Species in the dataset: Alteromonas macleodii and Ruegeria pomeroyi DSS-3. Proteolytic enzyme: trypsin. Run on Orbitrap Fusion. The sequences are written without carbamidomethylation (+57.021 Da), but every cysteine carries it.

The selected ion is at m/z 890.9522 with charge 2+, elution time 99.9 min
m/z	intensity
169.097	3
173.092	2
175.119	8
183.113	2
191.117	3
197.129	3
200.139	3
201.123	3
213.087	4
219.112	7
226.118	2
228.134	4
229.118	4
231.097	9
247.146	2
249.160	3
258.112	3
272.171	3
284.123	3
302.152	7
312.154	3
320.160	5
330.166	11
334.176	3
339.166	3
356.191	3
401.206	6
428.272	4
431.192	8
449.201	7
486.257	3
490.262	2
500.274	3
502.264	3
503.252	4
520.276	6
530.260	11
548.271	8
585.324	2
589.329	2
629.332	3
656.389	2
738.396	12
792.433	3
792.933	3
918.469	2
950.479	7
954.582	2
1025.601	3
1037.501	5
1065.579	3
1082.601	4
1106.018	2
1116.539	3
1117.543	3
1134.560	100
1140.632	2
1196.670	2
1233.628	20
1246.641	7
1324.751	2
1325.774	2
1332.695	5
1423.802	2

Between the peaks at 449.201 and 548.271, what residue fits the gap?
Between the peaks lies a gap of 99.070, matching valine (V), for which the residue mass is 99.068.

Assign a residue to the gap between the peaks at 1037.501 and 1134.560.
Gap of 97.059 observed, consistent with residue mass 97.053 for proline (P).

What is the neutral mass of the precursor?
1779.890 Da; that is (m/z − 1.00728) times 2.

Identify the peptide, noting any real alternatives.
* FATEVVPSPDMYVAVR, 0.99

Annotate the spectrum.
internal AT	173.092
y1	175.119
a2	191.117
internal VP	197.129
internal EV-CO	201.123
internal PD	213.087
b2	219.112
internal EV	229.118
internal TE	231.097
b3-H2O	302.152
internal TEV-H2O	312.154
b3	320.160
internal TEV	330.166
internal YVA	334.176
internal ATEV	401.206
b4-H2O	431.192
b4	449.201
a5	520.276
b5-H2O	530.260
b5	548.271
b6-H2O	629.332
y6	738.396
y8	950.479
y9	1037.501
y10-H2O	1116.539
y10-NH3	1117.543
y10	1134.560
y11	1233.628
y12	1332.695

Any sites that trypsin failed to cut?
There are none.

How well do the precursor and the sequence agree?
The m/z should be 890.9506 in theory, so the error is +1.8 ppm.

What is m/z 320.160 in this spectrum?
m/z 320.160 represents b3, namely the first 3 residues (FAT), charge 1+.